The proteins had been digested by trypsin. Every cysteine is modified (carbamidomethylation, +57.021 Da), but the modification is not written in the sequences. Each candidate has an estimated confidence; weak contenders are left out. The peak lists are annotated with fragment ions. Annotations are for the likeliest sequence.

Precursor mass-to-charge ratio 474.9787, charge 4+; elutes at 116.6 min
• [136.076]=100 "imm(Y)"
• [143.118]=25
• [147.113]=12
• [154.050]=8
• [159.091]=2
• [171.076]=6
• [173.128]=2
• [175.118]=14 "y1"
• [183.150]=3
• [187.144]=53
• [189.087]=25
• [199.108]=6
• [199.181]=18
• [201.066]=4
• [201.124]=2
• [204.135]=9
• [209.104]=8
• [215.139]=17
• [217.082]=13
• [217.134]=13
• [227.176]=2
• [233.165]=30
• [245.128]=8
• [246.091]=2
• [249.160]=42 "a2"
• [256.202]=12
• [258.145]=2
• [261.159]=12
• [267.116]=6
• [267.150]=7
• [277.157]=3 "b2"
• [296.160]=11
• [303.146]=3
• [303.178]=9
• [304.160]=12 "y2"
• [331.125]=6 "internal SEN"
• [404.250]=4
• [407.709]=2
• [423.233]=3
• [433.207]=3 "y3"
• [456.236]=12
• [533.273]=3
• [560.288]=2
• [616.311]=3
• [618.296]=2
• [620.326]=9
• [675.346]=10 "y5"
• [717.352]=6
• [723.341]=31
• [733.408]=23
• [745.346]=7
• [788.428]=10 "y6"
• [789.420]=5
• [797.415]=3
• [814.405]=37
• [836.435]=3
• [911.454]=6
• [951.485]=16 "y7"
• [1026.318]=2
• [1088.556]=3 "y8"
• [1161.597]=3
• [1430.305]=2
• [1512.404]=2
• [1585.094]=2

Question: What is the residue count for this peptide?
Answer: Residues: 15.

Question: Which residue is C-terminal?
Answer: Residue: arginine (R).

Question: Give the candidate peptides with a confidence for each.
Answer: {"YISENMAHYINKEER": "99%"}

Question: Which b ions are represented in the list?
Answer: b2.

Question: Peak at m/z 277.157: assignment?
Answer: At m/z 277.157 the ion is b2, which denotes the first 2 residues (YI), charge 1+.

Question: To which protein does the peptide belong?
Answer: site-specific DNA-methyltransferase (adenine-specific) (F7218_06880, A0A7K1P1S2, Helicobacter pylori), residues 51 to 65; the same sequence is also encoded elsewhere (other genes: 3).